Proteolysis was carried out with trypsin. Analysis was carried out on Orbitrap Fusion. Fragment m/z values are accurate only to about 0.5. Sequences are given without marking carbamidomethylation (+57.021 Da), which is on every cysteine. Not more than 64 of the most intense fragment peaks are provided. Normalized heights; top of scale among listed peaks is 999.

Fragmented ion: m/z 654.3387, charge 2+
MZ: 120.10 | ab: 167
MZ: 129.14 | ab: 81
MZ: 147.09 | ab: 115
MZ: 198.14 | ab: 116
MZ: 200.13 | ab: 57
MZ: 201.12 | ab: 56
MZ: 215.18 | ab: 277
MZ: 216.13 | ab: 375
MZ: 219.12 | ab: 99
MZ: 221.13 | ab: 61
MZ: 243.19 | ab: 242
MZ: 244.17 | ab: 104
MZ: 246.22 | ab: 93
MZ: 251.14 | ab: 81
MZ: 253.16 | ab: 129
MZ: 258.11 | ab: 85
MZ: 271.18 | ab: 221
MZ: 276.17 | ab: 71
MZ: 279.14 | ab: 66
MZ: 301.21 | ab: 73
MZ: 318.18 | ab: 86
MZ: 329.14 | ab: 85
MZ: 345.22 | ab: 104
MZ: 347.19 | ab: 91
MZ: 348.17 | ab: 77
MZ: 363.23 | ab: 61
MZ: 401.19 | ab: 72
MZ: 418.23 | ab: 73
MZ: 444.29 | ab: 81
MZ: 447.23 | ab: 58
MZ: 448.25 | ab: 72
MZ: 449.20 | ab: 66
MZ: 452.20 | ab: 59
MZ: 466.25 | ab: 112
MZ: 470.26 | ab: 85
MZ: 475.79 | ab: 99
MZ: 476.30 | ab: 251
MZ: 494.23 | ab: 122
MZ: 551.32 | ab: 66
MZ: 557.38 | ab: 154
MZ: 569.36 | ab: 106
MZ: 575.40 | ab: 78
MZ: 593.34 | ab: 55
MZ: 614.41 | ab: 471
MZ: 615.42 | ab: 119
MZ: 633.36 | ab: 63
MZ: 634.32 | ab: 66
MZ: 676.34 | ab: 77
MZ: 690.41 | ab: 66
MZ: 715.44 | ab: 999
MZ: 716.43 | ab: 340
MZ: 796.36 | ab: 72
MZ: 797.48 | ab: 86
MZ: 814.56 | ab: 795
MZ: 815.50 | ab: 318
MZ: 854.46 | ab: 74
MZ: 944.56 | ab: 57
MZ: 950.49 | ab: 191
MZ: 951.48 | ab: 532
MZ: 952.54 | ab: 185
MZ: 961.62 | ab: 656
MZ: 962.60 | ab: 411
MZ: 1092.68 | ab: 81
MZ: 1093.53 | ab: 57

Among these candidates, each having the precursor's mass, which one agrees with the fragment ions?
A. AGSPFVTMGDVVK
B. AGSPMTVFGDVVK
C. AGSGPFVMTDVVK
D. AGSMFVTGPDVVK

D

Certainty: 99%
Annotation: imm F = 120.10, b2 = 129.14, y1 = 147.09, b3-H2O = 198.14, b3 = 216.13, y2 = 246.22, b4-H2O = 329.14, y3 = 345.22, b4 = 347.19, a5 = 466.25, b5-H2O = 476.30, b5 = 494.23, y5 = 557.38, b6-H2O = 575.40, b6 = 593.34, y6 = 614.41, y6 M+1 = 615.42, b7-H2O = 676.34, y7 = 715.44, y7 M+1 = 716.43, y8-NH3 = 797.48, y8 = 814.56, y8 M+1 = 815.50, y9-NH3 = 944.56, y9 = 961.62, y9 M+1 = 962.60, y10 = 1092.68, y10 M+1 = 1093.53